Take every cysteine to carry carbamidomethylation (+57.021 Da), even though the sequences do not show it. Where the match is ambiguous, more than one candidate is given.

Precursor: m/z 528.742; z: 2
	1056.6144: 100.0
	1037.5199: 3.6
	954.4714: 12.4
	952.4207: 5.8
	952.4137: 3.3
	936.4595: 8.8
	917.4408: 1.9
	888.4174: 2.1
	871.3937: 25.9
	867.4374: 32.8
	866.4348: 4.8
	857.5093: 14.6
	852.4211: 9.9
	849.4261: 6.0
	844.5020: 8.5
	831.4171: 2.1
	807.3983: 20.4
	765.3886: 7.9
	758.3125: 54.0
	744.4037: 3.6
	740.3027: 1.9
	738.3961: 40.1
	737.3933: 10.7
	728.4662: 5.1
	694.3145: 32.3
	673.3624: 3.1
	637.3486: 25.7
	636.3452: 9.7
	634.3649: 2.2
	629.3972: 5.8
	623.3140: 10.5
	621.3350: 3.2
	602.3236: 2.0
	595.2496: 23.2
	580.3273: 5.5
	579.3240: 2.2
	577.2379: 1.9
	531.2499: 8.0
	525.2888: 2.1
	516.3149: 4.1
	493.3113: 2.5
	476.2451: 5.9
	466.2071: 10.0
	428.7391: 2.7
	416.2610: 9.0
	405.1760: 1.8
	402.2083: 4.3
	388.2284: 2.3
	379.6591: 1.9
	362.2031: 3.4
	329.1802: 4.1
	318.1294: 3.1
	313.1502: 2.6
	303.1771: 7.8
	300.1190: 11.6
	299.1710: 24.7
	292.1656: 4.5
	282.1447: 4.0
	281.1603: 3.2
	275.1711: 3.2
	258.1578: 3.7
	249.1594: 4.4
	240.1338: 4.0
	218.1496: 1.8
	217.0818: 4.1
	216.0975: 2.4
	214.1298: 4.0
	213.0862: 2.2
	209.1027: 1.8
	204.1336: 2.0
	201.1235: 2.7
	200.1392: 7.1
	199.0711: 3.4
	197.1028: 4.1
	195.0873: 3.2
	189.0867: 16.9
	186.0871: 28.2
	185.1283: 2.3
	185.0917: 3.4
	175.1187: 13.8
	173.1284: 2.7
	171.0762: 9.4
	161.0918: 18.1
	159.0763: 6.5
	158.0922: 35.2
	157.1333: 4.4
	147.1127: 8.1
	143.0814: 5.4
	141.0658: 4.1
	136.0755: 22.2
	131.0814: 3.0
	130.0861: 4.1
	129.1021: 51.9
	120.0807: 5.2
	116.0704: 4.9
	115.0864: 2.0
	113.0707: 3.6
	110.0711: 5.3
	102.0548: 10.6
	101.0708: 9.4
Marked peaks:
m/z 175.1187: y1
m/z 466.2071: y4
m/z 595.2496: y5
m/z 758.3125: y6
m/z 379.6591: y6++
m/z 871.3937: y7
m/z 186.0871: b2
m/z 299.1710: b3
m/z 214.1298: y2-H2O
m/z 402.2083: y4-CH4SO
m/z 531.2499: y5-CH4SO
m/z 577.2379: y5-H2O
m/z 694.3145: y6-CH4SO
m/z 740.3027: y6-H2O
m/z 807.3983: y7-CH4SO
m/z 281.1603: b3-H2O
m/z 282.1447: b3-NH3
m/z 158.0922: a2
m/z 102.0548: Imm-E
m/z 136.0755: Imm-Y
Peptide call: NALYESM[Oxidation]GR - 99%
PTMs: oxidation on M7 | Theoretical neutral mass: 1055.4706 Da | Intensity explained: 34% | Backbone bonds with an ion: 5 of 8 | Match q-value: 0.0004 | Neutral mass: 1055.469 Da | Order not fixed by the main ion series: N1-A2, S6-G8

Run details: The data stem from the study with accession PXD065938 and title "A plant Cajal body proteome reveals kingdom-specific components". Organism(s): Nicotiana benthamiana. Proteolysis was carried out with trypsin. Fragments with a clear isotope pattern were recalculated as singly charged ions.